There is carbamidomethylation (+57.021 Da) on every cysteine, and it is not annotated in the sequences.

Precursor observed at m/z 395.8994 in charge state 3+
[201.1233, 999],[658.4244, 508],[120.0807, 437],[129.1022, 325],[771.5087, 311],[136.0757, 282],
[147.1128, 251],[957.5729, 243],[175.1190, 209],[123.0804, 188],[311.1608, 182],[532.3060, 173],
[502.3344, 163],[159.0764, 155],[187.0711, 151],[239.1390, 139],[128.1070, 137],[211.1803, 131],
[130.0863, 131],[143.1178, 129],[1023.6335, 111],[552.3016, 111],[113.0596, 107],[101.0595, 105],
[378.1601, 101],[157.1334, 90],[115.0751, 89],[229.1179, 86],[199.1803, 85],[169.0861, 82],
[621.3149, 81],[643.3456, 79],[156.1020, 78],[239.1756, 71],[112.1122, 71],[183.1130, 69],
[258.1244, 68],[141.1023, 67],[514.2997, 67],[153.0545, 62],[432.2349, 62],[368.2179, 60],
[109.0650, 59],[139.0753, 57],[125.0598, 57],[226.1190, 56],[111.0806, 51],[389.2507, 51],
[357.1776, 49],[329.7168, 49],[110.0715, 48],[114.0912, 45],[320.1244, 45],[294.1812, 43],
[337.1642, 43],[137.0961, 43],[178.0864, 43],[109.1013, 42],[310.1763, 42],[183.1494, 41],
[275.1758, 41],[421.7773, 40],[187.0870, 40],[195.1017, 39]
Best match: DIDALGVLNKK [99%]
Calculated monoisotopic mass: 1184.6765 Da
Precursor mass error: -0.1 ppm
Matched intensity: 40%
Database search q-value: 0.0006
Measured neutral mass: 1184.676 Da
Fragment ions: 129.1022 [y1-H2O] | 130.0863 [y1-NH3] | 147.1128 [y1] | 201.1233 [a2] | 229.1179 [b2] | 329.7168 [y6^2+] | 357.1776 [int(DALG)] | 389.2507 [y3] | 421.7773 [y8^2+] | 502.3344 [y4] | 658.4244 [y6] | 771.5087 [y7] | 957.5729 [y9]

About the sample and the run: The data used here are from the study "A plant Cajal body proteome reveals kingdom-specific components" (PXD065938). Biological source: Nicotiana benthamiana. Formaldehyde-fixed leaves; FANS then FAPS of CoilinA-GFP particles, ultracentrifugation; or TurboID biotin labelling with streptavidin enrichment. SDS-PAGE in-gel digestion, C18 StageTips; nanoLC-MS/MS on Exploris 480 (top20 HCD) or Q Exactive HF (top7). Conditions of this sample: material: leaf nuclear fractions and isolated Cajal bodies; extract: fluorescence-activated sorted nuclei and particles, crosslink reversed; method: label-free, Orbitrap Exploris 480, top20 HCD; pooled peak list. The protein sample was treated with trypsin for digestion. The software merged each recognised isotope cluster into one peak at charge 1.